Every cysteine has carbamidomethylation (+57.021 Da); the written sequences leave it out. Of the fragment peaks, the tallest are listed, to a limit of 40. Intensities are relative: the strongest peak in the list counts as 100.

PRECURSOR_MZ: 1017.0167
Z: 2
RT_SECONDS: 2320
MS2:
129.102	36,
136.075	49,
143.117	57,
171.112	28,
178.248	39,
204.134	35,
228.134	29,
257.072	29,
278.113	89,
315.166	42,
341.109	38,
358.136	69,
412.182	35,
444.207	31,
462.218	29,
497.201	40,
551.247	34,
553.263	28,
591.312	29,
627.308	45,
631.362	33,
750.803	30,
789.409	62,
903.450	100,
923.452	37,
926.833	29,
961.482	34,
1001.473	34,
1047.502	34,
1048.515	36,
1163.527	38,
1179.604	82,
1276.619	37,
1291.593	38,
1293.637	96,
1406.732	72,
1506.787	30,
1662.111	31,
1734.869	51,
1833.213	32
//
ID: GIQGGDVLNYINAQKEEGK
Assignment confidence: secure, 99%
Alternatives: none found
Molecular formula: C87H141N25O31
Monoisotopic mass: 2032.0225 Da
Mass error: -1.8 ppm
Cleavages seen: 9 of 18
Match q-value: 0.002
Identified fragments: 204.134 [y2]; 462.218 [y4]; 789.409 [y7]; 903.450 [y8]; 1179.604 [y10]; 1293.637 [y11]; 1406.732 [y12]; 1734.869 [y16]; 171.112 [b2]; 627.308 [b7]; 129.102 [y1-H2O]; 315.166 [y3-H2O]; 444.207 [y4-H2O]; 1276.619 [y11-NH3]; 923.452 [y17-NH3++]; 143.117 [a2]; 228.134 [LN internal]; 278.113 [NY internal]; 358.136 [QGGD internal]; 136.075 [immonium Y]

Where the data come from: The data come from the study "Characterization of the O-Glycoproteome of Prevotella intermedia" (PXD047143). Organism(s): Prevotella intermedia ATCC 25611 = DSM 20706. Sample details: strain: ATCC 25611. For digestion, trypsin was used. Data acquired on Orbitrap Fusion Lumos.